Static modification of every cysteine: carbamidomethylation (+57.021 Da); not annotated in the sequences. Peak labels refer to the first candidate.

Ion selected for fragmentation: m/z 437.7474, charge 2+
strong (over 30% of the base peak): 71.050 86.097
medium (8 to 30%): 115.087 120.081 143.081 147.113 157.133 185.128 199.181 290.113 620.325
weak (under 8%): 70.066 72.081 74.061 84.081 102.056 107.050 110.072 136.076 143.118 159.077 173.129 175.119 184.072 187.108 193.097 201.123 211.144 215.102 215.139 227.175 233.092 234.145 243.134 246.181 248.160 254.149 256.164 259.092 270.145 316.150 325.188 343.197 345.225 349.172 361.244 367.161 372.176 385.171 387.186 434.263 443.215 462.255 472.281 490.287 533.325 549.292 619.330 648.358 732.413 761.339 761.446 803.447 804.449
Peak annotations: 147.113 is y1 +K; 248.160 is y2 +T; 361.244 is y3 +L; 490.287 is y4 +E; 619.330 is y5 +E; 732.413 is y6 +L; 803.447 is y7 +A; 143.081 is b2 +AA; 256.164 is b3 +L; 115.087 is a2; 157.133 is int AL-CO; 185.128 is int AL; 215.139 is int LT; 243.134 is int LE; 259.092 is int EE; 372.176 is int LEE; 443.215 is int ALEE; 74.061 is T immonium; 84.081 is K-NH3 immonium; 86.097 is L/I immonium; 102.056 is E immonium
Putative peptide: AALEELTK 0.99
Modified residues: none
Formula: C38H67N9O14
Explained intensity: 55%
Cleavages seen: 7 of 7
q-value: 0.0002
Neutral mass: 873.480 Da
Residues whose order the peaks leave open: none

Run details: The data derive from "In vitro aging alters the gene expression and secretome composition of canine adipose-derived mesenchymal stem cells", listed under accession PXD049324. The sample derives from Canis lupus familiaris. Experimental condition: strain: adipose-derived mesenchymal stem cells; material: secretome (conditioned culture medium); health: healthy donor; medium: serum-free DMEM low glucose, 48 h; extract: TCA/deoxycholate protein precipitation, trypsin digest. For digestion, trypsin was used. The instrument was Q Exactive Plus.